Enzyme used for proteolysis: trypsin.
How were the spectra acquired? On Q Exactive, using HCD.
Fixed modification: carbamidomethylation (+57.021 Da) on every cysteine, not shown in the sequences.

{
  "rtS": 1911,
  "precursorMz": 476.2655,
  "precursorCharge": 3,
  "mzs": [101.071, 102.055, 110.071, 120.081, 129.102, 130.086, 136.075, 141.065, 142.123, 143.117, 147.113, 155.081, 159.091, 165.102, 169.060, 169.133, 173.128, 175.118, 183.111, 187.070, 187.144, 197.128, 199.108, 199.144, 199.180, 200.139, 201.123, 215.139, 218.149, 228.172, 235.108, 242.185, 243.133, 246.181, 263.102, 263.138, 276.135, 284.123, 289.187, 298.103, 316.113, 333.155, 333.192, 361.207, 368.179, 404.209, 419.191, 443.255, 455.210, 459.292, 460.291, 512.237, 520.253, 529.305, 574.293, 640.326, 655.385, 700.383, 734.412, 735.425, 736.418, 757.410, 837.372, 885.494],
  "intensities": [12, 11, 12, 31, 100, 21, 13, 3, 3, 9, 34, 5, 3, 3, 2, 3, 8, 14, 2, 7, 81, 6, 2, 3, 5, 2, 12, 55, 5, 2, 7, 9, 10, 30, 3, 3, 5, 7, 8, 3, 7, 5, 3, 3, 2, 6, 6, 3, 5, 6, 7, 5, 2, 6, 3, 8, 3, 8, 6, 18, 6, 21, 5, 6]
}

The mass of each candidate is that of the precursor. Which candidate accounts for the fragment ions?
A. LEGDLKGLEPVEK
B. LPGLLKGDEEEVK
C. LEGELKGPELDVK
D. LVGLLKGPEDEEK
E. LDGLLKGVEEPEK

C, sequence LEGELKGPELDVK.

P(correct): 99%
Fragment assignments:
m/z 102.06: E immonium
m/z 129.10: y1-H2O
m/z 130.09: y1-NH3
m/z 147.11: y1
m/z 215.14: a2
m/z 228.17: y2-H2O
m/z 243.13: b2
m/z 246.18: y2
m/z 284.12: int(GPE)
m/z 298.10: int(EGE-H2O)
m/z 316.11: int(EGE)
m/z 361.21: y3
m/z 404.21: b8-NH3 2+
m/z 443.26: y8 2+
m/z 455.21: int(PELD)
m/z 700.38: y6
m/z 757.41: y7
m/z 885.49: y8